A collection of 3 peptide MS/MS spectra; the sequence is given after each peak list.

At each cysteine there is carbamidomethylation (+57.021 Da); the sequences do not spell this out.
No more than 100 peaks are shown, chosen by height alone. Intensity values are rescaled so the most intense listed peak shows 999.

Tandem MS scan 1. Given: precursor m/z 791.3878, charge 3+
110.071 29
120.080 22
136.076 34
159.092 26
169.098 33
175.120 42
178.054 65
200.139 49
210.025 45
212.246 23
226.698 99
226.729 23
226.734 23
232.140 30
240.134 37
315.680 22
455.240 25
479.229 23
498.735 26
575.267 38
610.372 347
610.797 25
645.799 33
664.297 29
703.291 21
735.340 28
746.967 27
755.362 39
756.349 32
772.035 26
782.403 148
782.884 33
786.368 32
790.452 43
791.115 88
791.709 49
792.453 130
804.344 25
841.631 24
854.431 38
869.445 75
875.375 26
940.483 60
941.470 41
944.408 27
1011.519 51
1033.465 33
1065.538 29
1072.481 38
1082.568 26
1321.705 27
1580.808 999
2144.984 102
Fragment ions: y1 at 175.120; y6 at 610.372; y8 at 782.403; y9 at 869.445; y10 at 940.483; y11 at 1011.519; y12 at 1082.568; y15 at 1321.705; b7 at 664.297; b8 at 735.340; y12-NH3 at 1065.538; b9-H2O at 804.344; b10-H2O at 875.375; b12-H2O at 1033.465; internal APA at 240.134; F immonium at 120.080
Hits:
1. FADTAASASASAPAAAAASGDPGPALR	0.90
Monoisotopic mass: 2371.1404 Da; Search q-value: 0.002; Peptide ends: one end was not made by the enzyme

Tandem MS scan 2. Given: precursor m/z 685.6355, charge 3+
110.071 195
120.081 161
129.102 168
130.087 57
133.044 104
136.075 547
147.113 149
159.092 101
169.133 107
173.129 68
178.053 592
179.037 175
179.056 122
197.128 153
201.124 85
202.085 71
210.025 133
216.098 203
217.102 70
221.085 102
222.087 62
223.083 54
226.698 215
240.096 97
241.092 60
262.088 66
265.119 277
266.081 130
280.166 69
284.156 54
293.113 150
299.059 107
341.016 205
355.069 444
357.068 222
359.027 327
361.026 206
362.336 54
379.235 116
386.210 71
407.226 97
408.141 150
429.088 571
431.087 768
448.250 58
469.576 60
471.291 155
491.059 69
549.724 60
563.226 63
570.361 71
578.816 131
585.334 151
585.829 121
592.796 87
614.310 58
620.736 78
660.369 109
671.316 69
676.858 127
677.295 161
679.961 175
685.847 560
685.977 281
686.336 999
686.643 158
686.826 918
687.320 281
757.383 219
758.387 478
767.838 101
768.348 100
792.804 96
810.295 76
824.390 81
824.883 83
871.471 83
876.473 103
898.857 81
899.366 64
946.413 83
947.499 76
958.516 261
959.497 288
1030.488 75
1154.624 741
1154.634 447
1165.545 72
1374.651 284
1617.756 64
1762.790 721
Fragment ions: y1 at 147.113; y4 at 471.291; y5 at 570.361; y12 at 1374.651; y13++ at 767.838; y14++ at 824.390; y15 at 1762.790; y16++ at 946.413; b2 at 293.113; b3 at 408.141; b13++ at 792.804; y1-H2O at 129.102; y1-NH3 at 130.087; a2 at 265.119; prec-NH3+++ at 679.961; H immonium at 110.071; C(cam) immonium at 133.044; Y immonium at 136.075
Hits:
1. YEDICPSTHNMDVPNIK plus a sodium ion in place of a proton (+21.982 Da), site not determined	0.90

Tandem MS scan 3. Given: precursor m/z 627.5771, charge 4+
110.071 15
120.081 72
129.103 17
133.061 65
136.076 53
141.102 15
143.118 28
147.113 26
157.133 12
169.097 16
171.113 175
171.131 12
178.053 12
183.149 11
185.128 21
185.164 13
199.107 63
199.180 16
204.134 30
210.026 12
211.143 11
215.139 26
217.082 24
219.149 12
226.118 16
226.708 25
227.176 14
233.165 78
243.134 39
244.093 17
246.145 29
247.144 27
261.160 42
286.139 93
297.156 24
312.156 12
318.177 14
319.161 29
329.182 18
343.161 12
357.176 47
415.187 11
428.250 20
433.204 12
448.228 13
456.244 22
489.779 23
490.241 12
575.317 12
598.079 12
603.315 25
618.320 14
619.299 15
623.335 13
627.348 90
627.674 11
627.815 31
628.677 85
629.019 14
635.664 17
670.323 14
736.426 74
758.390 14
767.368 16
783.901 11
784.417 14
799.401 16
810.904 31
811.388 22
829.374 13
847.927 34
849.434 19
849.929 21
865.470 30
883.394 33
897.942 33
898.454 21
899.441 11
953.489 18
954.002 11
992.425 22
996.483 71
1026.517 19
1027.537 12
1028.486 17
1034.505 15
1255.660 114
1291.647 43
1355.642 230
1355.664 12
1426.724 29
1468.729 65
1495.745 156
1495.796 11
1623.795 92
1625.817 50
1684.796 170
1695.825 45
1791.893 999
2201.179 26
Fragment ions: y1 at 147.113; y5 at 670.323; y8 at 1034.505; y12 at 1495.745; y13++ at 783.901; y14 at 1623.795; y15++ at 847.927; y16 at 1791.893; y17+++ at 635.664; y18++ at 1026.517; b2 at 171.113; b3 at 286.139; b4 at 357.176; b5 at 456.244; b6 at 603.315; y1-H2O at 129.103; a2 at 143.118; a4 at 329.182; a5 at 428.250; a6 at 575.317; internal PA-CO at 141.102; internal PA at 169.097; internal IP-CO at 183.149; internal IP at 211.143; internal VF-CO at 219.149; internal PAG at 226.118; internal FI-CO at 233.165; internal GDA at 244.093; internal VF at 247.144; internal FI at 261.160; internal PAGA at 297.156; internal GDAV at 343.161; internal DAVF at 433.204; H immonium at 110.071; F immonium at 120.081; Y immonium at 136.076
Hits:
1. LGDAVFIPAGAPHQVHNLYSCIK	0.99
Monoisotopic mass: 2506.2791 Da; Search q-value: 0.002; Peptide ends: one end was not made by the enzyme

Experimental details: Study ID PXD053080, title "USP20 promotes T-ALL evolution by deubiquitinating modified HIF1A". Species: Homo sapiens. Proteins were digested with trypsin. Spectrometer: Orbitrap Exploris 480. The software merged each recognised isotope cluster into one peak at charge 1.